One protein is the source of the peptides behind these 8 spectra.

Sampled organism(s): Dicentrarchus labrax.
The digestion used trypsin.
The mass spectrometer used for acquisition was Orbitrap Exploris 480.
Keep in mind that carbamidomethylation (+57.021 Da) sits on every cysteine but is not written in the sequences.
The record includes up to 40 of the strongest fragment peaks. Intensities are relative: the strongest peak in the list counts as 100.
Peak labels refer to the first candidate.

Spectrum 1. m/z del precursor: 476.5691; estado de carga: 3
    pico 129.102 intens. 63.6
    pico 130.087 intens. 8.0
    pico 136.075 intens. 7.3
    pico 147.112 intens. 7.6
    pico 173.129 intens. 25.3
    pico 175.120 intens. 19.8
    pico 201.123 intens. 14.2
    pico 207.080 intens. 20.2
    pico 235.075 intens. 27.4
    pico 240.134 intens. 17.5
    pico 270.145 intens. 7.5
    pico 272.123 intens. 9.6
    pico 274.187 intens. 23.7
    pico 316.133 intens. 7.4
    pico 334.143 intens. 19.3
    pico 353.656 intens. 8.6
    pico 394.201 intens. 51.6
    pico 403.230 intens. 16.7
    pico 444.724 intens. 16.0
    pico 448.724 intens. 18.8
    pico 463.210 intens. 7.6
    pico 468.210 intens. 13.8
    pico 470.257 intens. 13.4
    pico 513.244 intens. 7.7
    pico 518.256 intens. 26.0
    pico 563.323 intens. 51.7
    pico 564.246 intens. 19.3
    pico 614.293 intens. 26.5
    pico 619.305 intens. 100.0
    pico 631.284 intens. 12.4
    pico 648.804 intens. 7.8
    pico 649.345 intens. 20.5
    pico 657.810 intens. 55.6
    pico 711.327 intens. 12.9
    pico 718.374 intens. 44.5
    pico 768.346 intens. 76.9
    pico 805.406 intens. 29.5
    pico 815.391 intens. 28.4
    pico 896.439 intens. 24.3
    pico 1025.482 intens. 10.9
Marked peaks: 175.120 [y1 +R], 463.210 [y3 +CQ], 564.246 [y4 +T], 711.327 [y5 +F], 768.346 [y6 +G], 896.439 [y7 +K], 448.724 [y7 2+], 1025.482 [y8 +E], 513.244 [y8 2+], 614.293 [y10 2+ +TT], 657.810 [y11 2+ +S], 201.123 [b2 +IS], 648.804 [y11-H2O 2+], 173.129 [a2]
Best hit: ISTTEKGFTCQR
How sure: 99%
Probably co-isolated: M(ox)SVTDEVR/2 at m/z 476.72, with 235.075 [b2], 274.187 [y2], 334.143 [b3], 403.230 [y3], 518.256 [y4], 619.305 [y5], 718.374 [y6], 805.406 [y7]

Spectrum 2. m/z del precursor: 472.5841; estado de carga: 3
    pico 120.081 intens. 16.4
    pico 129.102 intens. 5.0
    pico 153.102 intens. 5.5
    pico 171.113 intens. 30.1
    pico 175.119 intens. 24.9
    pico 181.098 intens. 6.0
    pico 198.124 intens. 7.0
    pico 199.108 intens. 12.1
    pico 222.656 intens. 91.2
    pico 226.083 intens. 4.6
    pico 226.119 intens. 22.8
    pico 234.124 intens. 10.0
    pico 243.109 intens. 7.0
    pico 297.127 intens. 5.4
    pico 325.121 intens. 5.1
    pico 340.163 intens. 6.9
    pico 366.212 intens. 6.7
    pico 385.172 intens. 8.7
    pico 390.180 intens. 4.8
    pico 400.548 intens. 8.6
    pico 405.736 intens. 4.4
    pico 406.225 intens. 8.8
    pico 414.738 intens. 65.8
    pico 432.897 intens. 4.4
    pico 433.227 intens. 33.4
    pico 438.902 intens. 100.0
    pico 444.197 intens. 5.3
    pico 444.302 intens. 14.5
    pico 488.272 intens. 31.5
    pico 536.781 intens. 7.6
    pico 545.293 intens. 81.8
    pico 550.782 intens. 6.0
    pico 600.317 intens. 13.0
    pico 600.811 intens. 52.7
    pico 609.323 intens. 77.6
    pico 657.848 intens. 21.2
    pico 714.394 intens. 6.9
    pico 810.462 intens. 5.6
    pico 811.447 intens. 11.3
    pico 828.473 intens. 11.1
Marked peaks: 175.119 [y1 +R], 444.302 [y3 +LR], 222.656 [y3 2+], 366.212 [y6 2+ +TAD], 828.473 [y7 +P], 414.738 [y7 2+], 488.272 [y8 2+ +F], 545.293 [y9 2+ +N], 609.323 [y10 2+ +Q], 657.848 [y11 2+ +P], 438.902 [y11 3+], 199.108 [b2 +TP], 714.394 [y6-NH3], 810.462 [y7-H2O], 811.447 [y7-NH3], 405.736 [y7-H2O 2+], 406.225 [y7-NH3 2+], 536.781 [y9-NH3 2+], 600.317 [y10-H2O 2+], 600.811 [y10-NH3 2+], 181.098 [b2-H2O], 171.113 [a2], 198.124 [int. PQ-CO], 226.119 [int. PQ], 243.109 [int. QN], 340.163 [int. PQN], 385.172 [int. PTAD], 390.180 [int. QNF], 120.081 [Imm-F]
Best hit: TPQNFPTADLRR
How sure: 99%

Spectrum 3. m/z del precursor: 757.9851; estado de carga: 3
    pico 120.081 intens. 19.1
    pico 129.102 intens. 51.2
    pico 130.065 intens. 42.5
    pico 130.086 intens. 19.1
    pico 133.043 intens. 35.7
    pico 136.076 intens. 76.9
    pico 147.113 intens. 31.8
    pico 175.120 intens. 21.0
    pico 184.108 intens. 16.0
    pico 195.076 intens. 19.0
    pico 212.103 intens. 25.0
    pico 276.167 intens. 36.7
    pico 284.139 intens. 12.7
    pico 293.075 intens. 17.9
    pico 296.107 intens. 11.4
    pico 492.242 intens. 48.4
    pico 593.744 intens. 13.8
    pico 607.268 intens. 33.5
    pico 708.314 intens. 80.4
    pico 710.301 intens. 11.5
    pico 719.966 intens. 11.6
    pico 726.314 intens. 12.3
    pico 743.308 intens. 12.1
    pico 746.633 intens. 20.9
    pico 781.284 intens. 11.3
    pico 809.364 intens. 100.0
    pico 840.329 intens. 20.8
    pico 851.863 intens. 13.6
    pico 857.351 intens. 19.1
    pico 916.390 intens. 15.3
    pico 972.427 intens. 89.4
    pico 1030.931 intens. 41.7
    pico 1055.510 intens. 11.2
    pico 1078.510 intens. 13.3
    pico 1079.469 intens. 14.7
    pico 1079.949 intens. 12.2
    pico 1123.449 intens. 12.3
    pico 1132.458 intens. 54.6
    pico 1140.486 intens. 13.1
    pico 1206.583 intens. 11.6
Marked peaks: 175.120 [y1 +R], 276.167 [y2 +T], 492.242 [y4 +SE], 607.268 [y5 +D], 708.314 [y6 +T], 809.364 [y7 +T], 972.427 [y8 +Y], 1132.458 [y9 +C], 851.863 [y13 2+], 916.390 [y14 2+ +E], 1030.931 [y16 2+ +DN], 719.966 [y17 3+ +P], 212.103 [b2 +NP], 726.314 [b6], 857.351 [b7 +M], 1140.486 [b9 +PW], 195.076 [b2-NH3], 840.329 [b7-NH3], 1123.449 [b9-NH3], 184.108 [a2], 284.139 [int. PW], 133.043 [Imm-C(cam)], 136.076 [Imm-Y]
Best hit: NPDNERMPWCYTTDSETR
How sure: 99%

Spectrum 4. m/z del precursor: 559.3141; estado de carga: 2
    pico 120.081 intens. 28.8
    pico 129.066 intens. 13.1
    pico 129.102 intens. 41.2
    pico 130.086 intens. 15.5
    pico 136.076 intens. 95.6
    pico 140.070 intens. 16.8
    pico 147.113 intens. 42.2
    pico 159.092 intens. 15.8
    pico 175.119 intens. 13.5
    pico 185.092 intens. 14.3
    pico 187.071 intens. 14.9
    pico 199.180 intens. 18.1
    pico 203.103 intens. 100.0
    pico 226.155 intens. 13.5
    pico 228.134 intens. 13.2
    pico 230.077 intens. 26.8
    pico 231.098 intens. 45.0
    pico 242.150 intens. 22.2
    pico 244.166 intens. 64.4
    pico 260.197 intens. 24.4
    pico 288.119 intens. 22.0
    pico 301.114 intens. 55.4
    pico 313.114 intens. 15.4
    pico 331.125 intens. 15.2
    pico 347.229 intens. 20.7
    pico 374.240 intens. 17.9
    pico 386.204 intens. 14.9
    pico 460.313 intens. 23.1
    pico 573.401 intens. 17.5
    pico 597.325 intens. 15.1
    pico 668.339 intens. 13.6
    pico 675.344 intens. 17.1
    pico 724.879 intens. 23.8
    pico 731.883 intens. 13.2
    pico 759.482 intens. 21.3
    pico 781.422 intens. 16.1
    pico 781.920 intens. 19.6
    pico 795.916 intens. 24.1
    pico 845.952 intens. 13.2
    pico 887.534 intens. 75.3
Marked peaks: 147.113 [y1 +K], 260.197 [y2 +L], 347.229 [y3 +S], 460.313 [y4 +L], 573.401 [y5 +I], 759.482 [y6 +W], 887.534 [y8 +GA], 231.098 [b2 +TE], 288.119 [b3 +G], 129.102 [y1-H2O], 130.086 [y1-NH3], 203.103 [a2], 159.092 [Imm-W]
Best hit: TEGAWILSLK
How sure: 99%

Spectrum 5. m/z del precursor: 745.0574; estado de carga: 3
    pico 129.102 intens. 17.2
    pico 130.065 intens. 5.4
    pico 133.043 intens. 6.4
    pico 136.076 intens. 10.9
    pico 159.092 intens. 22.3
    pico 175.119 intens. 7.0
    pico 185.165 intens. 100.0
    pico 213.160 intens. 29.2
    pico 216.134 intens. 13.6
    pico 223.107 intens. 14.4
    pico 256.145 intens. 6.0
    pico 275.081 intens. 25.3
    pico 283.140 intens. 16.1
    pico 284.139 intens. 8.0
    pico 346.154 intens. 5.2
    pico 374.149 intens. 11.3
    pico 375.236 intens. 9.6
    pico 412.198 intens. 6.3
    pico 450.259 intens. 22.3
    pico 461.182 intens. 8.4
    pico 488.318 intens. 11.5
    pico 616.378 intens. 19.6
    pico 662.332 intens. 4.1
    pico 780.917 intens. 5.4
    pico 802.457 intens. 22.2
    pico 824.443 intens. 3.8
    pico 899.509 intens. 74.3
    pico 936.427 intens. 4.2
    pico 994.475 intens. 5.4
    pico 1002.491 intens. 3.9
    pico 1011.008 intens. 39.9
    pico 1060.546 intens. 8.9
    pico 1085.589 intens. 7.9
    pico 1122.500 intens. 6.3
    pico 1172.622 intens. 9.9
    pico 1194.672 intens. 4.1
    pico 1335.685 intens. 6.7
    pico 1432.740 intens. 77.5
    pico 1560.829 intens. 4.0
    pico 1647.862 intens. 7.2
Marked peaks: 175.119 [y1 +R], 375.236 [y3 +SL], 488.318 [y4 +I], 616.378 [y5 +Q], 802.457 [y6 +W], 899.509 [y7 +P], 450.259 [y7 2+], 1085.589 [y8 +W], 1172.622 [y9 +S], 1335.685 [y10 +Y], 1432.740 [y11 +P], 1560.829 [y12 +K], 780.917 [y12 2+], 1647.862 [y13 +S], 824.443 [y13 2+], 1011.008 [y17 2+], 1060.546 [y18 2+ +V], 213.160 [b2 +IV], 1002.491 [y17-NH3 2+], 185.165 [a2], 216.134 [int. SK], 256.145 [int. WP-CO], 275.081 [int. GGC], 284.139 [int. WP], 374.149 [int. VGGC], 412.198 [int. PWQ], 133.043 [Imm-C(cam)], 136.076 [Imm-Y], 159.092 [Imm-W]
Best hit: IVGGCVSKPYSWPWQISLR
How sure: 99%

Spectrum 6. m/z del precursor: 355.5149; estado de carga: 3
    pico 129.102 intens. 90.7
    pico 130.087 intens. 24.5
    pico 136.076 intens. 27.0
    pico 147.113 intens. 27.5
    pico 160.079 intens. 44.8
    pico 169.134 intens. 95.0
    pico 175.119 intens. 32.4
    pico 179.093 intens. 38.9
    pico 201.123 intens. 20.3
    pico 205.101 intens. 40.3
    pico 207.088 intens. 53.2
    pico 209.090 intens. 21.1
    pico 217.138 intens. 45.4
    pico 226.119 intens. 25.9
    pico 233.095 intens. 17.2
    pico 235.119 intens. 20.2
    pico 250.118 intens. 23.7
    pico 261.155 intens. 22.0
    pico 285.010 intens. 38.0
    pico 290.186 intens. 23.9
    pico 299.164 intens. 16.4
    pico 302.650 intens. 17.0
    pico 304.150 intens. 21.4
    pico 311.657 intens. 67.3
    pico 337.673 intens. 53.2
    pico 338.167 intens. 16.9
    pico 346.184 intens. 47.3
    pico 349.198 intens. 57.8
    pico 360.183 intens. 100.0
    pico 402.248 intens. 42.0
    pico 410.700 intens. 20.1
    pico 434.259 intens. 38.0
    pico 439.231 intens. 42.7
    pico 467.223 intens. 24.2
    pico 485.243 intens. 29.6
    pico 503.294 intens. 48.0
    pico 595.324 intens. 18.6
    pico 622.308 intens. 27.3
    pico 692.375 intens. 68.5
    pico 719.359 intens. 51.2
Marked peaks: 147.113 [y1 +K], 261.155 [y2 +N], 485.243 [y4 +SH], 622.308 [y5 +H], 311.657 [y5 2+], 719.359 [y6 +P], 360.183 [y6 2+], 410.700 [y7 2+ +T], 346.184 [b3 +LMT], 129.102 [y1-H2O], 130.087 [y1-NH3], 302.650 [y5-H2O 2+], 467.223 [y8-H2O 2+], 217.138 [a2]
Best hit: LMTPHSHNK
How sure: 99%

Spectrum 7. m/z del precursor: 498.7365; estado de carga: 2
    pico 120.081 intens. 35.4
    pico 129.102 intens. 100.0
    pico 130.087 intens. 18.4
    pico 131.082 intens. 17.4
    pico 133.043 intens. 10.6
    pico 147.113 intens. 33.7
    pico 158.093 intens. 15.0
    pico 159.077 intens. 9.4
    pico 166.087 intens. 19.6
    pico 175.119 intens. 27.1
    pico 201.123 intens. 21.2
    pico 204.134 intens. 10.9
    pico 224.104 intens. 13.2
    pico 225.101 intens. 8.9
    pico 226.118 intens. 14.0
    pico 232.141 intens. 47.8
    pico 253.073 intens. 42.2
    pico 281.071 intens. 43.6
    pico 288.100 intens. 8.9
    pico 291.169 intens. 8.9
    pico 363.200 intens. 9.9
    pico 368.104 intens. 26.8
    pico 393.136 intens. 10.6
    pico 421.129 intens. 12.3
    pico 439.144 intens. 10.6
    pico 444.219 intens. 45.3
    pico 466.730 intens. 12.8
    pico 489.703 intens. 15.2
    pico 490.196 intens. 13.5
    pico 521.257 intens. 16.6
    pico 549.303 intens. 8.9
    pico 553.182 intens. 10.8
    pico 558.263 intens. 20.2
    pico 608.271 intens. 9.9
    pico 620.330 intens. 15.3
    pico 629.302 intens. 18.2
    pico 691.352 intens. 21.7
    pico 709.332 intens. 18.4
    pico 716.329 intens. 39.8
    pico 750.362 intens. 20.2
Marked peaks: 147.113 [y1 +K], 204.134 [y2 +G], 291.169 [y3 +S], 521.257 [y5 +TE], 620.330 [y6 +V], 159.077 [b2 +GT], 129.102 [y1-H2O], 130.087 [y1-NH3], 288.100 [b3-H2O], 131.082 [a2]
Best hit: GTM(ox)AVTESGK
How sure: 99%

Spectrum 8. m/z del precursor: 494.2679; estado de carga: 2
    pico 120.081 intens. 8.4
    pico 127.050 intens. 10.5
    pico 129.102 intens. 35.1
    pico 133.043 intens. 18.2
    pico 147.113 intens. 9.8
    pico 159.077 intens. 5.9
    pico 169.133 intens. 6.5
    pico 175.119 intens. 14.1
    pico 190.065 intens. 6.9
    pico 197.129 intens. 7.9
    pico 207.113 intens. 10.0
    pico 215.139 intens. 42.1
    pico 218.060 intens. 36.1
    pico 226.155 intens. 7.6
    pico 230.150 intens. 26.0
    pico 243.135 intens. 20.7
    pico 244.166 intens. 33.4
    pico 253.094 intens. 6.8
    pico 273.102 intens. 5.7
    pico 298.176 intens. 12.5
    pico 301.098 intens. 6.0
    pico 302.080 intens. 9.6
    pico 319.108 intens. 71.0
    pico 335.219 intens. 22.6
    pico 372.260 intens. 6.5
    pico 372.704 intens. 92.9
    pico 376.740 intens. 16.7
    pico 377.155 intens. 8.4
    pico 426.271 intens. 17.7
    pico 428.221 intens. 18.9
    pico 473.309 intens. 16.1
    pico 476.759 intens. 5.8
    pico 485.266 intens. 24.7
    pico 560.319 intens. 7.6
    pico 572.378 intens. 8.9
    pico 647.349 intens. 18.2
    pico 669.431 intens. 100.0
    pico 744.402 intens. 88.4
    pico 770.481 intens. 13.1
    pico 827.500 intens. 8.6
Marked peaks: 147.113 [y1 +K], 244.166 [y2 +P], 372.260 [y3 +K], 473.309 [y4 +T], 572.378 [y5 +V], 669.431 [y6 +P], 335.219 [y6 2+], 770.481 [y7 +T], 827.500 [y8 +G], 218.060 [b2 +CG], 319.108 [b3 +T], 129.102 [y1-H2O], 226.155 [y2-H2O], 376.740 [y7-H2O 2+], 301.098 [b3-H2O], 133.043 [a1], 190.065 [a2], 485.266 [p-H2O 2+], 159.077 [int. GT], 169.133 [int. PV-CO], 197.129 [int. PV], 230.150 [int. TK], 298.176 [int. TPV], 426.271 [int. PVTK]
Best hit: CGTPVTKPK
How sure: 99%

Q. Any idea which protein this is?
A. Plasminogen (plg, A0A8C4EPU0).

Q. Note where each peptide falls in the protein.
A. TEGAWILSLK (28-37), ISTTEKGFTCQR (197-208), GTMAVTESGK (285-294), NPDNERMPWCYTTDSETR (326-343), LMTPHSHNK (407-415), TPQNFPTADLRR (416-427), CGTPVTKPK (577-585), IVGGCVSKPYSWPWQISLR (591-609).

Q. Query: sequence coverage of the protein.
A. 99 of 820 residues; coverage 12%.